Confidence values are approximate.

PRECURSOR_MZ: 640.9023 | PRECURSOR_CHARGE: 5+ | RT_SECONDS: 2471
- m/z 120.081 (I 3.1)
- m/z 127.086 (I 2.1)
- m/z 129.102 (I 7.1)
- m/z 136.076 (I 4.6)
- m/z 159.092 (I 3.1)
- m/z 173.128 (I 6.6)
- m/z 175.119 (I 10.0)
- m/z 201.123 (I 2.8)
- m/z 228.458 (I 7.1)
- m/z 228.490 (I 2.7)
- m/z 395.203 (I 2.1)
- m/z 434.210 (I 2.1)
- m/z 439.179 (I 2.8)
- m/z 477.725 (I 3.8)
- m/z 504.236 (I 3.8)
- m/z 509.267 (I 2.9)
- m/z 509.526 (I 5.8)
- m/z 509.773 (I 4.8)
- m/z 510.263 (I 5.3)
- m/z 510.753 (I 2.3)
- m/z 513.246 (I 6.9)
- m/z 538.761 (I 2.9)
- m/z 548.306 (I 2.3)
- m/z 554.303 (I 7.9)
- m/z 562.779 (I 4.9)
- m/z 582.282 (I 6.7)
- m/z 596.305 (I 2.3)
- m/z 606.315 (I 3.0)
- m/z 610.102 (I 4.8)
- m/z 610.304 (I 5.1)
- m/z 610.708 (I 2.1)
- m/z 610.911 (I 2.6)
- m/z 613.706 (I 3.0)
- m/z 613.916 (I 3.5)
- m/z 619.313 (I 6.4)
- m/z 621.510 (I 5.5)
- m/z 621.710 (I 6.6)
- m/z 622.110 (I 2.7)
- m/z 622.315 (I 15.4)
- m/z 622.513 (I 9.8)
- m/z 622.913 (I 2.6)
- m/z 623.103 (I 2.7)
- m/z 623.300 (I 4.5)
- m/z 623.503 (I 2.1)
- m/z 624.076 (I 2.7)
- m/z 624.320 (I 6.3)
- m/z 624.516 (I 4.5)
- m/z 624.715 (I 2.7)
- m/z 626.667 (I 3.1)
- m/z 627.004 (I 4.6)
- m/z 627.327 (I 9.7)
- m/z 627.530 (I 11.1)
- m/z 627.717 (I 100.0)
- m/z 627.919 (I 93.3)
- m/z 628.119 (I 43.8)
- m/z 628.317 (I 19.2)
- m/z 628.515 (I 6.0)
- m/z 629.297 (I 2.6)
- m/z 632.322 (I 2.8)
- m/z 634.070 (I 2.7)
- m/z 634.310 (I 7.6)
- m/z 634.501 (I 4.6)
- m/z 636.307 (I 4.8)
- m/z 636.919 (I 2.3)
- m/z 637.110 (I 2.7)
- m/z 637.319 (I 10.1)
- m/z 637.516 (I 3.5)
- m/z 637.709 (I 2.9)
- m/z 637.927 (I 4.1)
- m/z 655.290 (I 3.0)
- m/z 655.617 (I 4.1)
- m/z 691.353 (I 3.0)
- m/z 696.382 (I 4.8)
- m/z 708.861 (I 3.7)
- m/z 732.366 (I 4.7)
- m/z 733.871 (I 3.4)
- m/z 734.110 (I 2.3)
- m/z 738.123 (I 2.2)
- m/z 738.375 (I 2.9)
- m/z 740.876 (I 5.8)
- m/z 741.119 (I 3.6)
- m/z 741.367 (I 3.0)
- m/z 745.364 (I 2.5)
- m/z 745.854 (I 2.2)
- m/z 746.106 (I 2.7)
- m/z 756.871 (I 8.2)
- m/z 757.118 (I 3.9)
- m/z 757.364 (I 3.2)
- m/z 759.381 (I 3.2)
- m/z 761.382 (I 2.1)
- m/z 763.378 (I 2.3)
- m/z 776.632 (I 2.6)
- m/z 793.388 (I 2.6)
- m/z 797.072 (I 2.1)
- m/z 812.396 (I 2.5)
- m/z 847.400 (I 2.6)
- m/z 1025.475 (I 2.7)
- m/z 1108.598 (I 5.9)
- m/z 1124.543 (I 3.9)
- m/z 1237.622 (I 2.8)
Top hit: AHREMLESAVLPPEDM[Oxidation]SQSGPSGSHPQGPR (good)
Modified residues: oxidation on M16; Chemical formula: C132H210N42O47S2; Monoisotopic mass: 3199.4775 Da; Precursor mass error: -0.7 ppm; Cleavages seen: 12 of 29; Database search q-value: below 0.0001; From protein: Ribosomal RNA processing protein 1 homolog B (RRP1B, Q14684); Residues: 482-511; Observed mass: 3199.475 Da; Residues whose order the peaks leave open: A1-L6, P12-Q18, P21-S24, P26-P29
Identified fragments: 175.119 [y1], 434.210 [b7^2], 477.725 [b8^2], 504.236 [b9-H2O^2], 510.263 [y10^2], 513.246 [b9^2], 538.761 [y11^2], 554.303 [y5], 562.779 [b10^2], 582.282 [y12^2], 619.313 [b11^2], 655.290 [y19^3], 691.353 [y6], 738.375 [b6], 761.382 [y7-NH3], 1025.475 [b9], 1124.543 [b10], 1237.622 [b11]

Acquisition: Biological source: Homo sapiens. Recorded for this sample: strain: HEK-293T; material: nuclear extract; extract: mNeonGreen-Trap immunoprecipitation. Protein cleavage by trypsin. Mass spectrometer: Orbitrap Exploris 480. Fragmentation method: HCD.